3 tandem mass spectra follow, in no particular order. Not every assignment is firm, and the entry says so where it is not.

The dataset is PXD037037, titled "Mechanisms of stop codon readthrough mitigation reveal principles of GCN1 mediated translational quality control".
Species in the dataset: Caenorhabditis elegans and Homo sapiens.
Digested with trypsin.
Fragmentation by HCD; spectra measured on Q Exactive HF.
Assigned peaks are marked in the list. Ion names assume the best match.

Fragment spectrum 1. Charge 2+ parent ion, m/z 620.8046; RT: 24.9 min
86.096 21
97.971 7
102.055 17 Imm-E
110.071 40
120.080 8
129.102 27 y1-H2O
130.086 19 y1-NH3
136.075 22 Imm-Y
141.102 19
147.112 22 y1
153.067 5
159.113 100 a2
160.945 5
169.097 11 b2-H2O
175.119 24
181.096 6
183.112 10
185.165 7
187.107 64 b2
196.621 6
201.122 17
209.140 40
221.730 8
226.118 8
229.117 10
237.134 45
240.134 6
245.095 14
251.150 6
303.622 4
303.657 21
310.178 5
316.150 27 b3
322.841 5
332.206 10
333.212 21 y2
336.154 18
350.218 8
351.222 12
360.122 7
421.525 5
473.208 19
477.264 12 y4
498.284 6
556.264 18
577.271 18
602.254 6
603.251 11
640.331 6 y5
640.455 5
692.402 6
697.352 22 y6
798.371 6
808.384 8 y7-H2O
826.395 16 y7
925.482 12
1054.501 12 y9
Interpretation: SVEVEGYGSK[+58.0055]K
ID confidence: 0.75

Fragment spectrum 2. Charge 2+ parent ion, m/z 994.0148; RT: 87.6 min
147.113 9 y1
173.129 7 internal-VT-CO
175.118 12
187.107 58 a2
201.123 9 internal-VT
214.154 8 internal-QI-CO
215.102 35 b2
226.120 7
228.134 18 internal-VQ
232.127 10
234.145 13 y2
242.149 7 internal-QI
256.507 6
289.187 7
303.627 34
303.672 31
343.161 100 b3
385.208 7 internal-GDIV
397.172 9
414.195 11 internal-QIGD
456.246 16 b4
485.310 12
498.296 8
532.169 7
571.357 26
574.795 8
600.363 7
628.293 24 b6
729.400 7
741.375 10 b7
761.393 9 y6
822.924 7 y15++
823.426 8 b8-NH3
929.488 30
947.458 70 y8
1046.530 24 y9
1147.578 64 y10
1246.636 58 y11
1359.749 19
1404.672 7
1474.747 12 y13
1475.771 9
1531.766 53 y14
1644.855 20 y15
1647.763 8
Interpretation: DVQIGDIVTVGEC[+57.0215]R[+0.9840]PLSK
ID confidence: 0.55

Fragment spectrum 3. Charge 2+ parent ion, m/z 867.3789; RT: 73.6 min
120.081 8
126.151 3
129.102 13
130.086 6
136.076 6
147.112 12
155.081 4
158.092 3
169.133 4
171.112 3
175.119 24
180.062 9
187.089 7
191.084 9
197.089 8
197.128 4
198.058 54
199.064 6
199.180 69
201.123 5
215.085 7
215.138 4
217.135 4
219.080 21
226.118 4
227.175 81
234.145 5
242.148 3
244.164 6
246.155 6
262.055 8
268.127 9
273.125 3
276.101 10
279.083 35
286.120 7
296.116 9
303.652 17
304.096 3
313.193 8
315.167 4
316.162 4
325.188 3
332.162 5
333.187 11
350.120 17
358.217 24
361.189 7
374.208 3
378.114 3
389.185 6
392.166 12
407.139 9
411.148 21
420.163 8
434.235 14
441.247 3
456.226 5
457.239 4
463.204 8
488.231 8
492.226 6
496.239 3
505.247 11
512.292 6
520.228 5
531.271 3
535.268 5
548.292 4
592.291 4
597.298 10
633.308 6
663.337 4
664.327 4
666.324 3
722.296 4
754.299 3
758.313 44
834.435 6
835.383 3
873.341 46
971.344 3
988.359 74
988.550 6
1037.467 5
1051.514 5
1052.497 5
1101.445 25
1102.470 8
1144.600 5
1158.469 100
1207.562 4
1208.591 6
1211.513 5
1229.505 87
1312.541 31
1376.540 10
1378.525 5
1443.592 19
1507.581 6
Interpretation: no reliable match